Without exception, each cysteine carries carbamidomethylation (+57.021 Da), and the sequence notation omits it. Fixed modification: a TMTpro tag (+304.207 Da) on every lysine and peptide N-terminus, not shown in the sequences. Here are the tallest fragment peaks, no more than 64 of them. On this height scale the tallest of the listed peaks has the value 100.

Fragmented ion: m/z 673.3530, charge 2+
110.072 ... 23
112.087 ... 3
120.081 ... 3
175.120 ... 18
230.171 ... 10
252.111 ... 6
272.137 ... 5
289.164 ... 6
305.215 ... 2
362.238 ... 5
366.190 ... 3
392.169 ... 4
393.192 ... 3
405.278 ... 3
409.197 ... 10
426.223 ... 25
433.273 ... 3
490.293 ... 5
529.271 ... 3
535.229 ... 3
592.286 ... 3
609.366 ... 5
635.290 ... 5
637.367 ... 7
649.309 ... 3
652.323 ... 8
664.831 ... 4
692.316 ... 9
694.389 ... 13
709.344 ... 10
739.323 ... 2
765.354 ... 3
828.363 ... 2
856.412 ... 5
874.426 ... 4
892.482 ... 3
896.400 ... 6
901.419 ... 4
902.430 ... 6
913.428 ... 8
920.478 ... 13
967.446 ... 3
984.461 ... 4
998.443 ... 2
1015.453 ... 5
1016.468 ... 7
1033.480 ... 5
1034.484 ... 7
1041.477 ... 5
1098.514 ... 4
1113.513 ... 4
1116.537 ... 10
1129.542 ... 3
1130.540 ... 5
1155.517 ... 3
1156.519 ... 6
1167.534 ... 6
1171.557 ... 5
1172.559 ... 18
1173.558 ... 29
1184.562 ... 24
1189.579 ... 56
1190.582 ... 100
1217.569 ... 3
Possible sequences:
* GAGFGPEHNR, probability 99%
Modified residues: only the fixed ones
Theoretical neutral mass: 1344.6859 Da
Explained intensity: 36%
Cleavages seen: 8 of 9
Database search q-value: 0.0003
Source protein: OCIA domain-containing protein 2 (Ociad2, Q9D8W7)
Taxon: Mus musculus
Interpreted peaks: 110.07: immonium H | 112.09: immonium R-NH3 | 120.08: immonium F | 175.12: y1 | 272.14: y2-NH3 | 289.16: y2 | 305.22: cleaved tag | 362.24: b1 | 405.28: a2 | 409.20: y3-NH3 | 426.22: y3 | 433.27: b2 | 490.29: b3 | 529.27: b8^2 | 635.29: y5-NH3 | 637.37: b4 | 652.32: y5 | 664.83: precursor-NH3^2 | 692.32: y6-NH3 | 694.39: b5 | 709.34: y6 | 856.41: y7 | 896.40: y8-NH3 | 913.43: y8 | 920.48: b7 | 967.45: y9-NH3 | 984.46: y9

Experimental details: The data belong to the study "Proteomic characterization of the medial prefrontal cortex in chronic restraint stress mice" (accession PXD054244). The sample is from Mus musculus. Recorded for this sample: material: medial prefrontal cortex. Digestion enzyme: trypsin. Instrument: Orbitrap Fusion Lumos.